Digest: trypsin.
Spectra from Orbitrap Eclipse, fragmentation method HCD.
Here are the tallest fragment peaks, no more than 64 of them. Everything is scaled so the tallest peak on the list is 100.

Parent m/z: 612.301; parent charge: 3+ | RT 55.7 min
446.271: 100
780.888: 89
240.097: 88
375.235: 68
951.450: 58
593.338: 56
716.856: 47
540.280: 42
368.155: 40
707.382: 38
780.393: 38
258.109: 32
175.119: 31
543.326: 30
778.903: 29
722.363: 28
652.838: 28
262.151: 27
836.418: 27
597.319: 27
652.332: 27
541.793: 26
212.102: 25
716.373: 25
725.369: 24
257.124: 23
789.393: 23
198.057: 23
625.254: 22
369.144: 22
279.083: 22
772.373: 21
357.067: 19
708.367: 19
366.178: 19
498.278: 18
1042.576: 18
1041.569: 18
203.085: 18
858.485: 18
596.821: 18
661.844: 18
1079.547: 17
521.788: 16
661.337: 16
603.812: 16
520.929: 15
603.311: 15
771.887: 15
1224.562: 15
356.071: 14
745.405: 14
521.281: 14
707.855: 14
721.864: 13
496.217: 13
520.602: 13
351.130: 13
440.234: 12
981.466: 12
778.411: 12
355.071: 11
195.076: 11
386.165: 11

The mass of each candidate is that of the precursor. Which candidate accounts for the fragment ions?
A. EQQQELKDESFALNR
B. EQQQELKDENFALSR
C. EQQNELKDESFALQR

B fits best.

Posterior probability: 0.99
Labelled peaks: 175.119 = y1; 240.097 = b2-H2O; 257.124 = internal QQ; 258.109 = b2; 262.151 = y2; 368.155 = b3-H2O; 369.144 = b3-NH3; 375.235 = y3; 386.165 = b3; 446.271 = y4; 496.217 = b4-H2O; 540.280 = y9^2; 593.338 = y5; 596.821 = y10^2; 625.254 = b5-H2O; 652.332 = y11-H2O^2; 652.838 = y11-H2O^2 13C; 661.337 = y11^2; 661.844 = y11^2 13C; 707.382 = y6; 716.373 = y12-H2O^2; 716.856 = y12-NH3^2; 725.369 = y12^2; 780.393 = y13-H2O^2; 780.888 = y13-NH3^2; 789.393 = y13^2; 836.418 = y7; 951.450 = y8; 981.466 = b8-H2O; 1079.547 = y9; 1224.562 = b10-H2O